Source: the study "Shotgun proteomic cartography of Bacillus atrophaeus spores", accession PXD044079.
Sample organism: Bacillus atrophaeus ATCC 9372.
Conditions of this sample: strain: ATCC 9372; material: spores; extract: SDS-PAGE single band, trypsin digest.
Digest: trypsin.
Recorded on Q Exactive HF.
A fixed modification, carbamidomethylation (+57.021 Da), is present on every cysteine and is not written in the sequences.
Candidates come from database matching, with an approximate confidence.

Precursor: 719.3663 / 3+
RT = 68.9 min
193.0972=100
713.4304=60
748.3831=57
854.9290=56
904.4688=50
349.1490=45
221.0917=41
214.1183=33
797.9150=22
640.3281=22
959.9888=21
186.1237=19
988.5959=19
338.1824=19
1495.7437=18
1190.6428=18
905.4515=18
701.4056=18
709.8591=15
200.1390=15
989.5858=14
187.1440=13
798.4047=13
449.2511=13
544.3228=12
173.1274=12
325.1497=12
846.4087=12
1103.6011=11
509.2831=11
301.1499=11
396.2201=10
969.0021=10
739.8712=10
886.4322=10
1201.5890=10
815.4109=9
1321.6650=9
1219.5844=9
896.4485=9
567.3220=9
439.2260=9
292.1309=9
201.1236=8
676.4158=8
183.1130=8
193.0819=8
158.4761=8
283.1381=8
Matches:
- GYQVNVSSMSDFKPNNLKK	confident
Mods: none
Formula: C94H150N26O30S
Monoisotopic mass: 2155.0732 Da
Precursor mass error: +1.8 ppm
Matched intensity: 65%
Bond coverage: 9 of 18
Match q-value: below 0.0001
Protein's organism: Bacillus atrophaeus
Stretches of unproven order: G1-Y2, S7-M9, F12-K13, P14-K19
Peaks accounted for: 193.10: a2, 713.43: y6, 748.38: y13^2+, 854.93: y15^2+, 904.47: y16^2+, 349.15: b3, 221.09: b2, 214.12: internal-VN, 797.92: y14^2+, 959.99: y17-17^2+, 186.12: internal-VN-28, 988.60: y8, 1495.74: y13, 1190.64: y10, 846.41: y15-17^2+, 1103.60: y9, 301.15: internal-NVS, 739.87: y13-17^2+, 567.32: internal-PNNLK, 439.23: internal-PNNL, 283.14: internal-NVS-18